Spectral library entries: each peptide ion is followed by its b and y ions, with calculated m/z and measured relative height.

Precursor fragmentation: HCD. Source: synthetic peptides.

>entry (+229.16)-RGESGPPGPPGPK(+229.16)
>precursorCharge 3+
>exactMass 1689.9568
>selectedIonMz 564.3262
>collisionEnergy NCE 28
│ m/z │ интенсивность │ отнесение │
│ 407.224 │ 9999 │ b6++ │
│ 627.403 │ 8998 │ y4 │
│ 484.262 │ 8900 │ b8++ │
│ 362.731 │ 7900 │ y5++ │
│ 967.516 │ 5698 │ b8 │
│ 532.788 │ 4099 │ b9++ │
│ 530.350 │ 2900 │ y3 │
│ 724.456 │ 2800 │ y5 │
│ 473.328 │ 2600 │ y2 │
│ 781.477 │ 2400 │ y6 │
│ 358.698 │ 2300 │ b5++ │
│ 716.389 │ 2300 │ b5 │
│ 455.751 │ 2099 │ b7++ │
│ 314.205 │ 1800 │ y4++ │
│ 878.530 │ 1800 │ y7 │
│ 488.295 │ 1600 │ y8++ │
│ 609.825 │ 900 │ b11++ │
│ 376.276 │ 800 │ y1 │
│ 286.671 │ 700 │ b3++ │
│ 813.442 │ 600 │ b6 │
│ 237.168 │ 500 │ y2++ │
│ 439.768 │ 500 │ y7++ │
│ 581.314 │ 200 │ b10++ │

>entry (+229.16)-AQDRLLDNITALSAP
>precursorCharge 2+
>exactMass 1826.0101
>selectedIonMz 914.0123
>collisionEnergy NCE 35
│ m/z │ интенсивность │ отнесение │
│ 720.904 │ 9999 │ b11++ │
│ 685.385 │ 6298 │ b10++ │
│ 777.446 │ 5297 │ b12++ │
│ 820.962 │ 4799 │ b13++ │
│ 521.298 │ 4499 │ b7++ │
│ 116.071 │ 2900 │ y1 │
│ 634.862 │ 2099 │ b9++ │
│ 578.320 │ 1700 │ b8++ │
│ 544.293 │ 1500 │ b3 │
│ 1041.589 │ 1400 │ b7 │
│ 187.108 │ 1200 │ y2 │
│ 856.481 │ 1100 │ b14++ │
│ 1440.801 │ 700 │ b11 │
│ 1155.632 │ 600 │ b8 │
│ 1369.764 │ 500 │ b10 │
│ 301.207 │ 400 │ b1 │
│ 700.394 │ 400 │ b4 │

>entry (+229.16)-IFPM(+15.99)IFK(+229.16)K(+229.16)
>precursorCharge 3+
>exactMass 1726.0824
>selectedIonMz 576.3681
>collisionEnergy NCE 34
│ m/z │ интенсивность │ отнесение │
│ 619.391 │ 9999 │ y6++ │
│ 343.254 │ 9023 │ b1 │
│ 490.323 │ 8046 │ b2 │
│ 692.925 │ 6586 │ y7++ │
│ 440.805 │ 2439 │ y3++ │
│ 376.276 │ 2317 │ y1 │
│ 497.347 │ 1463 │ y4++ │
│ 676.414 │ 1341 │ b7++ │
│ 367.270 │ 854 │ y2++ │
│ 733.534 │ 854 │ y2 │
│ 880.602 │ 854 │ y3 │
│ 570.864 │ 488 │ y5++ │
│ 734.411 │ 488 │ b4 │

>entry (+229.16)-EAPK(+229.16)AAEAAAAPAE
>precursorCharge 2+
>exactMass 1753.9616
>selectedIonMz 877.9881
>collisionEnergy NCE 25
│ m/z │ интенсивность │ отнесение │
│ 720.417 │ 9999 │ b11++ │
│ 316.150 │ 1899 │ y3 │
│ 684.898 │ 1800 │ b10++ │
│ 804.461 │ 1300 │ b13++ │
│ 649.379 │ 700 │ b9++ │
│ 1439.826 │ 500 │ b11 │
│ 387.187 │ 400 │ y4 │
│ 613.861 │ 300 │ b8++ │
│ 578.342 │ 200 │ b7++ │
│ 768.943 │ 200 │ b12++ │
│ 1368.789 │ 200 │ b10 │
│ 430.250 │ 100 │ b2 │

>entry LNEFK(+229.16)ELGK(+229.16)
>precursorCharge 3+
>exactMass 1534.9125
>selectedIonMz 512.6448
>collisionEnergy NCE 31
│ m/z │ интенсивность │ отнесение │
│ 433.297 │ 9999 │ y2 │
│ 654.900 │ 3701 │ y7++ │
│ 590.379 │ 3601 │ y6++ │
│ 516.845 │ 3501 │ y5++ │
│ 546.381 │ 2900 │ y3 │
│ 675.424 │ 2199 │ y4 │
│ 228.134 │ 2099 │ b2 │
│ 711.922 │ 1700 │ y8++ │
│ 376.276 │ 1400 │ y1 │
│ 357.177 │ 1100 │ b3 │
│ 495.777 │ 300 │ b6++ │
│ 431.255 │ 200 │ b5++ │
│ 990.546 │ 200 │ b6 │
│ 504.245 │ 100 │ b4 │
│ 552.319 │ 100 │ b7++ │

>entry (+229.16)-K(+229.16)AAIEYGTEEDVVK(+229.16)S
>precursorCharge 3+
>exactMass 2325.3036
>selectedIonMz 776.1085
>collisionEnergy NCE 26
│ m/z │ интенсивность │ отнесение │
│ 775.927 │ 9999 │ b10++ │
│ 486.318 │ 6298 │ b5++ │
│ 833.440 │ 6298 │ b11++ │
│ 562.376 │ 5097 │ y3 │
│ 711.406 │ 4299 │ b9++ │
│ 463.308 │ 4199 │ y2 │
│ 567.850 │ 3798 │ b6++ │
│ 646.884 │ 2800 │ b8++ │
│ 882.975 │ 2800 │ b12++ │
│ 596.361 │ 2700 │ b7++ │
│ 661.445 │ 2400 │ y4 │
│ 421.797 │ 2199 │ b4++ │
│ 905.514 │ 2099 │ y6 │
│ 365.255 │ 1700 │ b3++ │
│ 932.509 │ 1400 │ b13++ │
│ 1192.626 │ 1400 │ y9 │
│ 1034.557 │ 1100 │ y7 │
│ 971.629 │ 900 │ b5 │
│ 1135.604 │ 600 │ y8 │
│ 842.586 │ 500 │ b4 │
│ 1355.689 │ 500 │ y10 │
│ 329.736 │ 400 │ b2++ │
│ 729.502 │ 400 │ b3 │
│ 1134.692 │ 400 │ b6 │
│ 587.428 │ 300 │ b1 │
│ 678.348 │ 300 │ y10++ │
│ 834.930 │ 300 │ y13++ │
│ 1191.714 │ 300 │ b7 │
│ 294.218 │ 200 │ b1++ │
│ 658.465 │ 200 │ b2 │
│ 1484.732 │ 200 │ y11 │
│ 1292.761 │ 100 │ b8 │